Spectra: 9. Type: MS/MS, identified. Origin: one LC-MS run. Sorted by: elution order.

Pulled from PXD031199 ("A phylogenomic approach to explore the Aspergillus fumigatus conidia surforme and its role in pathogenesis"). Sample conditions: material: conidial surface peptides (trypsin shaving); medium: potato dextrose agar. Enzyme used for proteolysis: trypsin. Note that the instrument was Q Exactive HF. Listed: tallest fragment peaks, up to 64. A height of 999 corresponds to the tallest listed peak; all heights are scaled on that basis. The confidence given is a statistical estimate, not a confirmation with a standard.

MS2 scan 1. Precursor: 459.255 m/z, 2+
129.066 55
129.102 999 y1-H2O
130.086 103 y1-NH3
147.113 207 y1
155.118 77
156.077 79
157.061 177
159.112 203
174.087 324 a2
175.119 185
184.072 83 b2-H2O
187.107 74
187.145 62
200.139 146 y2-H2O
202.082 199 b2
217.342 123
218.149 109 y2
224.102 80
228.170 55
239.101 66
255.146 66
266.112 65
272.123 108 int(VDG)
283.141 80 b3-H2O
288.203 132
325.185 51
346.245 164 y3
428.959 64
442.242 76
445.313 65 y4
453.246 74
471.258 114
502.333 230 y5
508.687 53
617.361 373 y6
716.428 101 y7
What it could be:
#1 NSVDGVKAK: near certain, 99%
Formula: C38H68N12O14

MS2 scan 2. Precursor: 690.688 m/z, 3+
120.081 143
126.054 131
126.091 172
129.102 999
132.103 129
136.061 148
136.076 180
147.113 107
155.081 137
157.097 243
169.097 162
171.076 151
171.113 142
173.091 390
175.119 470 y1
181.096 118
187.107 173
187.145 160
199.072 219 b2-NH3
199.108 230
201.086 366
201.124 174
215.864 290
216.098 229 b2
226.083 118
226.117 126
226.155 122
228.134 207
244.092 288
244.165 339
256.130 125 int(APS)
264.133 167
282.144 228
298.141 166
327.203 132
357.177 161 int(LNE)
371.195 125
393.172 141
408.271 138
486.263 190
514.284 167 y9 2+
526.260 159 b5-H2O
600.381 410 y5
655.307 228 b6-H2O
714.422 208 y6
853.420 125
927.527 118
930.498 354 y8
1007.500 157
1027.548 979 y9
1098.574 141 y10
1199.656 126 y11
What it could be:
#1 QSTLNEPTTAPSENPSLKR: very likely, 90%
Formula: C86H144N26O33

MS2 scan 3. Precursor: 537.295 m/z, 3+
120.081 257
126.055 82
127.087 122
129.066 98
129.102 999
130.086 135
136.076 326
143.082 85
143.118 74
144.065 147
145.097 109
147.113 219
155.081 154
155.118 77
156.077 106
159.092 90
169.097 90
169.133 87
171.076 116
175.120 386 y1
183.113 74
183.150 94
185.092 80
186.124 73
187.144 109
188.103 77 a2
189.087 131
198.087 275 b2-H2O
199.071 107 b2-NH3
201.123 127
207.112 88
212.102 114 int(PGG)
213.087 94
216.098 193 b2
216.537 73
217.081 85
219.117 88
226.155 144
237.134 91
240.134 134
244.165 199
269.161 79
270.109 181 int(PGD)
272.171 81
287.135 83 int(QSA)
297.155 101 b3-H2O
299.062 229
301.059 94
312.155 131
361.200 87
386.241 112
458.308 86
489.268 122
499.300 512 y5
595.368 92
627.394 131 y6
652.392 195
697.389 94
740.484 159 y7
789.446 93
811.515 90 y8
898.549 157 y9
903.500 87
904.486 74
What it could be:
#1 NTVPGDQSALKPGGLR: very likely, 90%
Formula: C68H116N22O23
Likely interfering peptide: DTIM(ox)VQNHGHAVLR (3+, m/z 536.28): 217.08 [b2], 458.31 [y4], 595.37 [y5], 652.39 [y6], 789.45 [y7]

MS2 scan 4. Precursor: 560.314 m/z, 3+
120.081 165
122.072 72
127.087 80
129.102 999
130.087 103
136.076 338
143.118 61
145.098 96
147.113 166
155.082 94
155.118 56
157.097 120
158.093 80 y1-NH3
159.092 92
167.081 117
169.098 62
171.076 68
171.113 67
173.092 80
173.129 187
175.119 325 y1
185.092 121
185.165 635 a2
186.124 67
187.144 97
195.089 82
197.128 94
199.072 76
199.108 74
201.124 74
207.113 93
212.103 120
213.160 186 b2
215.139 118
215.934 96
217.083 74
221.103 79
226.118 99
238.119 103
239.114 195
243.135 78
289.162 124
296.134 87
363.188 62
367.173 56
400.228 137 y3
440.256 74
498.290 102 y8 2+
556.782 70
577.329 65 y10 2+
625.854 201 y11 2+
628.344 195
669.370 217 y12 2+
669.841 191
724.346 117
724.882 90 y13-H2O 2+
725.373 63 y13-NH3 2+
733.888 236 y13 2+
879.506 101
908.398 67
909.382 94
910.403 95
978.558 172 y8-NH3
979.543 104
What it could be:
#1 VIESPSAPTLQRPQR: near certain, 99%
Formula: C72H123N23O23

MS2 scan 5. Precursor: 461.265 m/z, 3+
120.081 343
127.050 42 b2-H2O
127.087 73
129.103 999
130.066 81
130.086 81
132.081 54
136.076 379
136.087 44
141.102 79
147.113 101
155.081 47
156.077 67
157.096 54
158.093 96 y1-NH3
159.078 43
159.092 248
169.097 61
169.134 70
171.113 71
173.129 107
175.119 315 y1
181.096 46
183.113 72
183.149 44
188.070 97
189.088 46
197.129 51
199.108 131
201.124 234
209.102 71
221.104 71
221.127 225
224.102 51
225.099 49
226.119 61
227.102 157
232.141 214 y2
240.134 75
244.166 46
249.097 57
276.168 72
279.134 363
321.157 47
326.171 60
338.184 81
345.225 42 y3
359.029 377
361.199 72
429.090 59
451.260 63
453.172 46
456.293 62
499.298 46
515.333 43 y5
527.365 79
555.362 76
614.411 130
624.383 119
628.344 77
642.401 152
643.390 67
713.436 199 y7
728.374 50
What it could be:
#1 GSAPEVKPTGLIGR: very likely, 90%
Formula: C60H104N18O19

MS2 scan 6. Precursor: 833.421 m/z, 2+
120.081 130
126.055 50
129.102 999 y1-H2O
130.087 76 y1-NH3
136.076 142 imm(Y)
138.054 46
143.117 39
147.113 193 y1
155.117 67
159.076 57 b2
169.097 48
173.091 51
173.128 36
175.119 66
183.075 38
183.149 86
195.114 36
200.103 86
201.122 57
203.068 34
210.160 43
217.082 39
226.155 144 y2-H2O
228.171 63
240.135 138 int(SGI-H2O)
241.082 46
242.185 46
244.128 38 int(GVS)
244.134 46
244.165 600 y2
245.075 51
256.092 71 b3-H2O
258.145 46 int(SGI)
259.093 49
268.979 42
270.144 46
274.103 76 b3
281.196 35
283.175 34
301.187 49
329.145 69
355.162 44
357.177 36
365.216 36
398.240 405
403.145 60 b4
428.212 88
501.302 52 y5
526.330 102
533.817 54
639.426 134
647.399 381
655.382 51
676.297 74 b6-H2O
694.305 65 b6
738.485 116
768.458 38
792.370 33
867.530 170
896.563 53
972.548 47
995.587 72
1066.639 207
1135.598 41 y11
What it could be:
#1 ASDEKYTVDGVSGIPK: near certain, 98%
Formula: C72H116N18O27

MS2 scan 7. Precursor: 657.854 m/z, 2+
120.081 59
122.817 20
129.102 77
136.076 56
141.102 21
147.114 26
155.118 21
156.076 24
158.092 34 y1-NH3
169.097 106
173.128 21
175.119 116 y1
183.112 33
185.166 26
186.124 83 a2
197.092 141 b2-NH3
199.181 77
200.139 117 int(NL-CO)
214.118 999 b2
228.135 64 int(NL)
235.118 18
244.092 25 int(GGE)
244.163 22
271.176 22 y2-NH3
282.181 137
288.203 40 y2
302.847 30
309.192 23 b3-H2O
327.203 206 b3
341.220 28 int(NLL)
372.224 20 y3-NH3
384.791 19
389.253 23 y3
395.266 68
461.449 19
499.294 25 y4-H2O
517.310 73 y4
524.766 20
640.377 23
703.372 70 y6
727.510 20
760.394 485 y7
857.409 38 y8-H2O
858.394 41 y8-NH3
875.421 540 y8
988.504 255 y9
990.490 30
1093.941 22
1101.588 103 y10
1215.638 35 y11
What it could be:
#1 VNLLDGGEQTLR: near certain, 99%
Formula: C55H95N17O20

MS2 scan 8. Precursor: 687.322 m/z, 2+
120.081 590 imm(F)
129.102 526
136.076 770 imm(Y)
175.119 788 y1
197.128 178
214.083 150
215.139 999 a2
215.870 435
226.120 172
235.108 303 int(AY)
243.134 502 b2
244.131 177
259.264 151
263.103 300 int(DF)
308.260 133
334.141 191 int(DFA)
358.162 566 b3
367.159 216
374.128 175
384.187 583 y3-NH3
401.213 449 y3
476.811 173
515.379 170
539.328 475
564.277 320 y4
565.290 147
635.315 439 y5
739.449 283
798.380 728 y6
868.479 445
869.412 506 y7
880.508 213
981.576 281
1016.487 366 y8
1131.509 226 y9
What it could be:
#1 LEDFAYAYPER: near certain, 99%
Formula: C64H88N14O20

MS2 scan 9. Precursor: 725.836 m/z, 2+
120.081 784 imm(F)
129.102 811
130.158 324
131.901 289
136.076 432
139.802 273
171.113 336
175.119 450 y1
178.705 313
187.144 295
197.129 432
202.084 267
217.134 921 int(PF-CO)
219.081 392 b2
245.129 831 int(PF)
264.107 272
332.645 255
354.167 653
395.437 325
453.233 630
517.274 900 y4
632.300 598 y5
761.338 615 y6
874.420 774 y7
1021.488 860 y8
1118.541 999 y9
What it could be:
#1 MSNPFLEDNVER: near certain, 99%
Formula: C61H95N17O22S